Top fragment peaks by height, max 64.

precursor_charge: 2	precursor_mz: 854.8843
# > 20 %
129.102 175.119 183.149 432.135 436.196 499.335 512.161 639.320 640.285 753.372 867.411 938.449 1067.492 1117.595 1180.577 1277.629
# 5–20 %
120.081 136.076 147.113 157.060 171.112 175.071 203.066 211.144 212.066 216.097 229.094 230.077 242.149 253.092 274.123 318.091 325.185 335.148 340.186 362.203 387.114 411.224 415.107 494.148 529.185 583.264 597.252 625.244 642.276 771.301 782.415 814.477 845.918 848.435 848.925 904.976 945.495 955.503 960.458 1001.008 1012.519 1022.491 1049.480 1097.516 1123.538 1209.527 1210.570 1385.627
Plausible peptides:
  SDDNPIEANLGFTC[Carbamidomethyl]R - confident, 99%
Mods: carbamidomethylation on C14 | Mass error: +1.1 ppm | Share of listed intensity explained: 70% | Cleavages seen: 13 of 14 | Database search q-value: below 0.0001 | From protein: Sarcosine dehydrogenase (A0A7M7H5V6) | Protein positions: 806-820 | Order not fixed by the main ion series: S1-D2
Ion assignments: 175.119 is y1 | 335.148 is y2 | 436.196 is y3 | 583.264 is y4 | 640.285 is y5 | 753.372 is y6 | 867.411 is y7 | 938.449 is y8 | 1067.492 is y9 | 1180.577 is y10 | 1277.629 is y11 | 639.320 is y11(2+) | 203.066 is b2 | 318.091 is b3 | 432.135 is b4 | 529.185 is b5 | 642.276 is b6 | 1049.480 is y9-H2O | 415.107 is b4-NH3 | 512.161 is b5-NH3 | 625.244 is b6-NH3 | 175.071 is a2 | 171.112 is LG internal | 183.149 is PI-CO internal | 211.144 is PI internal | 230.077 is DN internal | 325.185 is NPI internal | 340.186 is PIE internal | 411.224 is PIEA internal | 120.081 is F immonium

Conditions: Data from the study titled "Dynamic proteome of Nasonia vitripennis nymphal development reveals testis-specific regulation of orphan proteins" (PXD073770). In terms of species, the sample is from Nasonia vitripennis. Proteolysis: trypsin. Instrument for these spectra: Q Exactive HF.